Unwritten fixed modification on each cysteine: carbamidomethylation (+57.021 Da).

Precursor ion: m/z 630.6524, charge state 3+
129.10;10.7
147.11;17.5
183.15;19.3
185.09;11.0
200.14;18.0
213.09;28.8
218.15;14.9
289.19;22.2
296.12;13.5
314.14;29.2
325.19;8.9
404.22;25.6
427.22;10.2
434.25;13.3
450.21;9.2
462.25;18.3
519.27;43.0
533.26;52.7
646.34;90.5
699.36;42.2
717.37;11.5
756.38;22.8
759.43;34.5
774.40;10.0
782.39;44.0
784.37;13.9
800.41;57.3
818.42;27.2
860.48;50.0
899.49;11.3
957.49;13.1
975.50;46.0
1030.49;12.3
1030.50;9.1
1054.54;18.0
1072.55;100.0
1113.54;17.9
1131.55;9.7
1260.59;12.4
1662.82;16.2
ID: NLMESVSHVQTPFTTAK
Probability: 0.60
Other possibilities: nothing close
Neutral mass: 1888.935 Da
Annotation:
y1-H2O	129.10
y1	147.11
a2	200.14
y2	218.15
y9-NH3	975.50
y15	1662.82

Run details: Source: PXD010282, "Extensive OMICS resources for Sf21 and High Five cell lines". The study's record names Spodoptera frugiperda and Trichoplusia ni. Recorded for this sample: strain: High Five; material: cells; extract: tryptic peptides, high pH reversed-phase prefractionated; method: MaxQuant Andromeda peak list, HCD FTMS. The sample was digested using trypsin. Processing: isotope clusters collapsed and converted to charge 1; other peaks left as measured.